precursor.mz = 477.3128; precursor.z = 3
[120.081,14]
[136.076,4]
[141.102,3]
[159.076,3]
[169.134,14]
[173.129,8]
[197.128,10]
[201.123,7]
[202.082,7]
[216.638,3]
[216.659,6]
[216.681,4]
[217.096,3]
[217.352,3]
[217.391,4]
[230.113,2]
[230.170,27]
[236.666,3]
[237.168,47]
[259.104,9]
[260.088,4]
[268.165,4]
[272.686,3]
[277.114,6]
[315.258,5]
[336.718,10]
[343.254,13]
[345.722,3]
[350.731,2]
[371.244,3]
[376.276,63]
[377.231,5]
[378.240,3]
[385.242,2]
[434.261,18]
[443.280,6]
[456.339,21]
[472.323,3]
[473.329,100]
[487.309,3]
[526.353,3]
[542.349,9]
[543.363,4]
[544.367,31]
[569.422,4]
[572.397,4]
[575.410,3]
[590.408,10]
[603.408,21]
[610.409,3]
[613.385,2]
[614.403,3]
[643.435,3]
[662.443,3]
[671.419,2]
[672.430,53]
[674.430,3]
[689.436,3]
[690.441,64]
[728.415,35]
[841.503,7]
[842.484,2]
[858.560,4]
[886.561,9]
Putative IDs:
- [TMT6plex]-IIFSPVAPK[TMT6plex]	0.99
PTMs: a TMT 6/10/11-plex tag on the N-terminus and a TMT 6/10/11-plex tag on K9
Formula: C64[13C]8H118N12[15N]2O15
Calculated monoisotopic mass: 1428.9110 Da
Matched intensity: 69%
Cleavages seen: 8 of 8
Protein match: UDP-N-acetylglucosamine--peptide N-acetylglucosaminyltransferase 110 kDa subunit (Ogt, P56558)
Residues: 890-898
Species: Rattus norvegicus
Observed mass: 1428.917 Da
Residues the ladder does not order: none
Fragment assignments: [(473.329, "y2"), (690.441, "b4"), (376.276, "y1"), (672.430, "b4-H2O"), (237.168, "y2++"), (544.367, "y3"), (230.170, "tag ion"), (603.408, "b3"), (456.339, "b2"), (120.081, "immonium F"), (169.134, "internal PV-CO"), (343.254, "b1"), (197.128, "internal PV"), (886.561, "b6"), (315.258, "a1"), (268.165, "internal PVA"), (643.435, "y4"), (662.443, "a4"), (526.353, "y3-H2O"), (272.686, "y3++"), (575.410, "a3")]

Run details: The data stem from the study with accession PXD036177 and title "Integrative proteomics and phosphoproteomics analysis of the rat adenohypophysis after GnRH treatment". Source species: Rattus norvegicus. The enzyme used for digestion was trypsin. Acquisition: HCD on Q Exactive HF.